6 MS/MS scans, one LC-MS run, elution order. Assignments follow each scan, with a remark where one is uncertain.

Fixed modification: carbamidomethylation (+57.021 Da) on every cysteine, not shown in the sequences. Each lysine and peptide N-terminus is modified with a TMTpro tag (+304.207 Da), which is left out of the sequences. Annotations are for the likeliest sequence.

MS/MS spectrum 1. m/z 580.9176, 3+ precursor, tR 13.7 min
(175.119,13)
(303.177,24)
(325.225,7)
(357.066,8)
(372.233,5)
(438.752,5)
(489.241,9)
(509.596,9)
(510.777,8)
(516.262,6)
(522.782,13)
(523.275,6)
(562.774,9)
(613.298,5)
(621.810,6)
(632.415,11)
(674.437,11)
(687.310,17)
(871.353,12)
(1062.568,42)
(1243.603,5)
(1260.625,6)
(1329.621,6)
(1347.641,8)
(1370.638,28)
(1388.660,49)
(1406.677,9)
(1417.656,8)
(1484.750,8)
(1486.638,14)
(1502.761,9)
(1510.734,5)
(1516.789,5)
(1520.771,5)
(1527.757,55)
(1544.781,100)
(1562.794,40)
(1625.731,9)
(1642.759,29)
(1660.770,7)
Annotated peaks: 175.119 = y1, 303.177 = y2, 489.241 = y4, 674.437 = b3, 687.310 = y6-H3PO4, 372.233 = b4-H3PO4(2+)
Leading candidate: GRRS(+79.97)DS(+79.97)EGEQR [0.90]
Modified residues: phosphorylation on S4 and phosphorylation on S6 | Cleavages seen: 4 of 10 | Taxon: Mus musculus

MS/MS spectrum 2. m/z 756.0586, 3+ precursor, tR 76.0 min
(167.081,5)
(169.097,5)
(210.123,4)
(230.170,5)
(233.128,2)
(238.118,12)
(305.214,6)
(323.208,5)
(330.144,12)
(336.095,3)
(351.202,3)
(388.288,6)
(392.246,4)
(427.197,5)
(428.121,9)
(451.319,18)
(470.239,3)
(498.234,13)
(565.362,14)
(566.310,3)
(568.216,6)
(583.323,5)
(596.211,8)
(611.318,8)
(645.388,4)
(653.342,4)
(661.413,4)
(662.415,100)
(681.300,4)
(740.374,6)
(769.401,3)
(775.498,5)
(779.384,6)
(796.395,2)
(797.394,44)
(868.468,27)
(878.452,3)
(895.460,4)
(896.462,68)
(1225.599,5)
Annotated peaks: 451.319 = y1, 565.362 = y2, 662.415 = y3, 775.498 = y4, 392.246 = b1, 566.310 = b3, 653.342 = b4, 740.374 = b5, 797.394 = b6, 896.462 = b7, 645.388 = y3-NH3, 779.384 = b6-H2O, 878.452 = b7-H2O, 1225.599 = b10-H3PO4, 769.401 = a6, 868.468 = a7, 169.097 = internal-PA, 336.095 = internal-S(+79.97)PA, 428.121 = internal-PYS(+79.97), 596.211 = internal-PYS(+79.97)PA, 305.214 = cleaved tag
Leading candidate: SSSSSGVPYS(+79.97)PAIPNK [0.98]
Modified residues: phosphorylation on S10 | Cleavages seen: 10 of 15

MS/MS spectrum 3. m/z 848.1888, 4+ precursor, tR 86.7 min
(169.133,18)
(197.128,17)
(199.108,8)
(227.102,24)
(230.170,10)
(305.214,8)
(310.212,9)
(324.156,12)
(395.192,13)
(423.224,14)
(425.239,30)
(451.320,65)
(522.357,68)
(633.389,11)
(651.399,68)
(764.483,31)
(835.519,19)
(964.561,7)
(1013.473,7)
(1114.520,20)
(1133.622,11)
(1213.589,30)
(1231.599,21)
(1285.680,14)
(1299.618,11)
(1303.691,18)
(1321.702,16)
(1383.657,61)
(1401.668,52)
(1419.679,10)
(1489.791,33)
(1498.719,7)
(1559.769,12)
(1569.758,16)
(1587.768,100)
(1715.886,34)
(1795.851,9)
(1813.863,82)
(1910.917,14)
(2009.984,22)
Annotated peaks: 451.320 = y1, 522.357 = y2, 651.399 = y3, 764.483 = y4, 835.519 = y5, 964.561 = y6, 1231.599 = b8, 1419.679 = b10, 1587.768 = b12, 1813.863 = b14, 1910.917 = b15, 2009.984 = b16, 1213.589 = b20(2+), 633.389 = y3-H2O, 1013.473 = b6-H2O, 1114.520 = b7-H2O, 1133.622 = b8-H3PO4, 1321.702 = b10-H3PO4, 1401.668 = b10-H2O, 1498.719 = b11-H2O, 1489.791 = b12-H3PO4, 1569.758 = b12-H2O, 1715.886 = b14-H3PO4, 1795.851 = b14-H2O, 1559.769 = a12, 169.133 = internal-PV-CO, 197.128 = internal-PV, 199.108 = internal-TP, 227.102 = internal-PE, 310.212 = internal-PVI, 324.156 = internal-PEP, 395.192 = internal-PAPE, 423.224 = internal-PEPV, 425.239 = internal-PVID, 305.214 = cleaved tag
Leading candidate: RSS(+79.97)TSQTVSTPAPEPVIDSTEAIEAK [0.30] or RSST(+79.97)SQTVSTPAPEPVIDSTEAIEAK [0.20] or RS(+79.97)STSQTVSTPAPEPVIDSTEAIEAK [0.20] or RSSTS(+79.97)QTVSTPAPEPVIDSTEAIEAK [0.20]
Taxon: Mus musculus

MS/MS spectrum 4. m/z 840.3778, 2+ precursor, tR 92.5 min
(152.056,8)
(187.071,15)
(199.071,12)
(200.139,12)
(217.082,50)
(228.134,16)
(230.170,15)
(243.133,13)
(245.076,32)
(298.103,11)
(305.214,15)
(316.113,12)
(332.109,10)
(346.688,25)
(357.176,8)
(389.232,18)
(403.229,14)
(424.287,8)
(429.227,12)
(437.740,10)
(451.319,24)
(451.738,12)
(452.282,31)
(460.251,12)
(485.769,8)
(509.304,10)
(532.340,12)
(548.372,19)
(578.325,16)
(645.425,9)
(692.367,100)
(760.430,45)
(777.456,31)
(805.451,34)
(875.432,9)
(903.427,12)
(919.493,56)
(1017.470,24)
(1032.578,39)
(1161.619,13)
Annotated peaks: 452.282 = b1, 509.304 = b2, 903.427 = b5, 1017.470 = b6, 217.082 = y2-H2O, 332.109 = y3-H2O, 578.325 = b3-H3PO4, 692.367 = b4-H3PO4, 805.451 = b5-H3PO4, 919.493 = b6-H3PO4, 1032.578 = b7-H3PO4, 1161.619 = b8-H3PO4, 424.287 = a1, 875.432 = a5, 187.071 = internal-AD, 200.139 = internal-NI-CO, 228.134 = internal-NI, 243.133 = internal-LE, 245.076 = internal-DE, 298.103 = internal-EAD-H2O, 316.113 = internal-EAD, 357.176 = internal-NLE, 305.214 = cleaved tag
Leading candidate: FGS(+79.97)NINLEADES [0.99]
Modified residues: phosphorylation on S3 | Cleavages seen: 4 of 11 | Taxon: Mus musculus

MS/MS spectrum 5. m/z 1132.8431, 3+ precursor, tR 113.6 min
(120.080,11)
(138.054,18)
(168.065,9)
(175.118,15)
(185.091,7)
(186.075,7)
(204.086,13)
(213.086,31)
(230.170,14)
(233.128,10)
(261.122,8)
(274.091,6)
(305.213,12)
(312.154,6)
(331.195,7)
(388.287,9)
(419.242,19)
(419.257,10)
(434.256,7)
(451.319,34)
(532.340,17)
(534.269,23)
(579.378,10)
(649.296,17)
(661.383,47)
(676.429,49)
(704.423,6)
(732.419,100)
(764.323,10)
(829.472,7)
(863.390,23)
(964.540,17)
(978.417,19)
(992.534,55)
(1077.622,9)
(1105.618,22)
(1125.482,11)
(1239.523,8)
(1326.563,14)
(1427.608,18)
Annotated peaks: 175.118 = y1, 419.242 = y3, 534.269 = y4, 649.296 = y5, 764.323 = y6, 863.390 = y7, 978.417 = y8, 1125.482 = y9, 1239.523 = y10, 1326.563 = y11, 1427.608 = y12, 419.257 = b1, 532.340 = b2, 661.383 = b3, 732.419 = b4, 829.472 = b5, 992.534 = b6, 1105.618 = b7, 704.423 = a4, 964.540 = a6, 1077.622 = a7, 185.091 = internal-PS, 213.086 = internal-PD, 233.128 = internal-PY-CO, 261.122 = internal-PY, 312.154 = internal-PDV, 120.080 = Imm-F, 305.213 = cleaved tag
Leading candidate: NLEAPYIPDVSS(+79.97)PSDTSNFDVDDDMLR [0.55] or NLEAPYIPDVS(+79.97)SPSDTSNFDVDDDMLR [0.25] or NLEAPYIPDVSSPS(+79.97)DTSNFDVDDDMLR [0.15]
Taxon: Mus musculus

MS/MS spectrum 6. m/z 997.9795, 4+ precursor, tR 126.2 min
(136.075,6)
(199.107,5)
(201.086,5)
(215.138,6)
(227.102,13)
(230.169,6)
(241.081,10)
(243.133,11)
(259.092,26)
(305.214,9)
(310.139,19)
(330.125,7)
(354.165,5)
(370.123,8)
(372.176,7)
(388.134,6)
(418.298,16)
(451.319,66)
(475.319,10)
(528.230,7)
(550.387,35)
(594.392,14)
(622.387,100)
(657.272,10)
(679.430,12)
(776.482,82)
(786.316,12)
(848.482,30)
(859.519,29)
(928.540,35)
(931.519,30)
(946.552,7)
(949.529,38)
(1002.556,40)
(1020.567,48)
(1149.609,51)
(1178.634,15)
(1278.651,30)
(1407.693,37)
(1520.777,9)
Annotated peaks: 451.319 = y1, 550.387 = y2, 679.430 = y3, 776.482 = y4, 418.298 = b1, 475.319 = b2, 622.387 = b3, 848.482 = b5, 949.529 = b6, 1020.567 = b7, 1149.609 = b8, 1278.651 = b9, 1407.693 = b10, 1520.777 = b11, 859.519 = y5-H3PO4, 946.552 = y6-H3PO4, 931.519 = b6-H2O, 1002.556 = b7-H2O, 594.392 = a3, 199.107 = internal-PE-CO, 201.086 = internal-AE, 215.138 = internal-EL-CO, 227.102 = internal-PE, 241.081 = internal-EE-H2O, 243.133 = internal-EL, 259.092 = internal-EE, 354.165 = internal-EEL-H2O, 370.123 = internal-EEE-H2O, 372.176 = internal-EEL, 388.134 = internal-EEE, 528.230 = internal-PETAE, 657.272 = internal-PETAEE, 136.075 = Imm-Y, 305.214 = cleaved tag
Leading candidate: IGFPETAEEELEEIASENSDSIYSST(+79.97)PEVK [0.50] or IGFPETAEEELEEIASENSDS(+79.97)IYSSTPEVK [0.15] or IGFPETAEEELEEIAS(+79.97)ENSDSIYSSTPEVK [0.15] or IGFPETAEEELEEIASENS(+79.97)DSIYSSTPEVK [0.15]
Taxon: Mus musculus

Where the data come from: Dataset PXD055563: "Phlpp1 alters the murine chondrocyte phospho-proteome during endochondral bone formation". Sample organism: Mus musculus. The digest was prepared with trypsin. The measurements were made on Orbitrap Fusion Lumos.